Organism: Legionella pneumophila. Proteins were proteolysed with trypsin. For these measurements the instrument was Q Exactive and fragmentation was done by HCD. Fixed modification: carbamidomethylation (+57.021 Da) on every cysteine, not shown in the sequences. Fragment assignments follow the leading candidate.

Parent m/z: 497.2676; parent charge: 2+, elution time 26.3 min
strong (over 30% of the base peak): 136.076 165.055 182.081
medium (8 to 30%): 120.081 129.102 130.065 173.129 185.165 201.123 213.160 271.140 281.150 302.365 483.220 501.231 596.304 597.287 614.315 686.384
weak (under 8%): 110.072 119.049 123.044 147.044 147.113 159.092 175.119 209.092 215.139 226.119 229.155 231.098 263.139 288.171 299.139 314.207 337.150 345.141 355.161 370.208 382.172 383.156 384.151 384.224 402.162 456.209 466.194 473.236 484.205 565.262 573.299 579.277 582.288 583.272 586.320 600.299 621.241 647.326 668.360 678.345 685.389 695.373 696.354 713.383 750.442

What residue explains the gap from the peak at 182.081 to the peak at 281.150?
gap=99.069; residue=valine (V); residue mass=99.068

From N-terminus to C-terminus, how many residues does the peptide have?
Residues: 9.

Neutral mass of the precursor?
M = (m/z − 1.00728) × 2 = 992.521 Da.

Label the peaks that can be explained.
- 182.08: y1 +Y
- 281.15: y2 +V
- 213.16: b2 +IV
- 314.21: b3 +T
- 614.32: b6 +ENG
- 713.38: b7 +V
- 263.14: y2-H2O
- 596.30: b6-H2O
- 597.29: b6-NH3
- 695.37: b7-H2O
- 696.35: b7-NH3
- 185.17: a2
- 586.32: a6
- 685.39: a7
- 173.13: internal VT-CO
- 201.12: internal VT
- 231.10: internal TE
- 271.14: internal NGV
- 345.14: internal TEN
- 370.21: internal NGVV
- 402.16: internal TENG
- 136.08: Y immonium

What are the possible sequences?
IVTENGVVY
Est. probability: 99%
Alternative assignments: -

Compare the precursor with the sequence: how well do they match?
A theoretical m/z of 497.2662 puts the error at +2.8 ppm.

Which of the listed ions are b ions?
b2, b3, b6 and b7.

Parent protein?
BON domain-containing protein (O6C86_11120, A0AAN5T4S9), residues 148 to 156 (shared; other genes: 5).

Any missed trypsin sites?
It has none.